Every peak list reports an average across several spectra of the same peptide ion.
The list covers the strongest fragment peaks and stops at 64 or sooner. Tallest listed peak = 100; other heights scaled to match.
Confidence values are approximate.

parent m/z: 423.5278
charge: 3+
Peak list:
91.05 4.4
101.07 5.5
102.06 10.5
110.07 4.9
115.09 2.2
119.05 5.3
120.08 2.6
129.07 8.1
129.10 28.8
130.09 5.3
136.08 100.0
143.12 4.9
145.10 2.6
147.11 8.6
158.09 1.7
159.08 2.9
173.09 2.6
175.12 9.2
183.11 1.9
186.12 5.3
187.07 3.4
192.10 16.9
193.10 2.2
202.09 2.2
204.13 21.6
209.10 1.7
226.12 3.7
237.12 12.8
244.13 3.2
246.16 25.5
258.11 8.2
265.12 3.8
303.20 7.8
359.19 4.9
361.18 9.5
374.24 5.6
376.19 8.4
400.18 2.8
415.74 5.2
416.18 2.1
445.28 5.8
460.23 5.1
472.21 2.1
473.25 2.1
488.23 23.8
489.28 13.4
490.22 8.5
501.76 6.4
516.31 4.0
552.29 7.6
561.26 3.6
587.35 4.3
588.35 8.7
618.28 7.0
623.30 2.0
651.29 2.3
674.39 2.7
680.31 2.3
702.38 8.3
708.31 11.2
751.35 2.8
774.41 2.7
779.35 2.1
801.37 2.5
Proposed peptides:
1) RAMEYGAEN(deam)AR, probability 99%
Modified residues: deamidation on N9
Elemental formula: C51H81N17O19S
Theoretical neutral mass: 1267.5615 Da
Backbone bonds with an ion: 8 of 10
Marked peaks: int GA-CO (101.07) | immonium E (102.06) | int GA (129.07) | immonium Y (136.08) | y1-NH3 (158.09) | int N(deam)A-CO (159.08) | y1 (175.12) | int N(deam)A (187.07) | y2 (246.16) | int GAE (258.11) | b3 (359.19) | y3 (361.18) | a4 (460.23) | y4-H2O (472.21) | b4 (488.23) | y4 (490.22) | y5 (561.26) | y6 (618.28) | a5 (623.30) | b5 (651.29) | a6 (680.31) | b6 (708.31) | a7 (751.35) | b7 (779.35)

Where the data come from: Species sampled: Escherichia coli. Frag. method: HCD.